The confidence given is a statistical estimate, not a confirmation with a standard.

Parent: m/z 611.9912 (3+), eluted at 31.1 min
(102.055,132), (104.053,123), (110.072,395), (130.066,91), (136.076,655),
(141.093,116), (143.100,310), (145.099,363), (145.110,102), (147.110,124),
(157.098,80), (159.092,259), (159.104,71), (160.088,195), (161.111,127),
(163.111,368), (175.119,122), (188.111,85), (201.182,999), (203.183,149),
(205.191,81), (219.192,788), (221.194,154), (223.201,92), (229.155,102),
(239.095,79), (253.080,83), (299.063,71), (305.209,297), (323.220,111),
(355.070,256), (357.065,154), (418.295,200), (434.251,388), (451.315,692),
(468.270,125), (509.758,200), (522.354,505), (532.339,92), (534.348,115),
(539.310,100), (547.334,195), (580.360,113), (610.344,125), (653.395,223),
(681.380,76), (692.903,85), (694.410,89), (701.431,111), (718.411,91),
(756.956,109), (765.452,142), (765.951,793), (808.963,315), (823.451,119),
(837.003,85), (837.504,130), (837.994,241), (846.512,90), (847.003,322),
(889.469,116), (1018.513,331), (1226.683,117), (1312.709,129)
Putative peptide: [+304.2054]-INADGNEYMAK[+304.2054] - 99%
Modifications: an iTRAQ 8-plex tag on the N-terminus and an iTRAQ 8-plex tag on K11
Molecular formula: C65[13C]14H128N20[15N]2O25S
Calculated mass: 1832.9552 Da
Matched intensity: 23%
Backbone bonds with an ion: 8 of 10
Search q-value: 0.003
Protein match: Beta-1,3-glucan-binding protein (C7M84_011251, A0A423T231)
Residues: 39-49
Organism: Penaeus vannamei
Precursor neutral mass: 1832.952 Da
Order not shown by the fragments: A3-D4, G5-N6
What each peak is:
102.06	imm. E
104.05	imm. M
136.08	imm. Y
418.30	b1
451.32	y1
522.35	y2
532.34	b2
653.40	y3
718.41	b4
889.47	b6
1018.51	b7

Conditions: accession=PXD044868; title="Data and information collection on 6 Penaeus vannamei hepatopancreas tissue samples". Sampled organism(s): Penaeus vannamei. Sample details: material: hepatopancreas; treatment: white spot syndrome virus infection; time: 12 h post infection. enzyme=trypsin. Acquisition instrument: Q Exactive HF.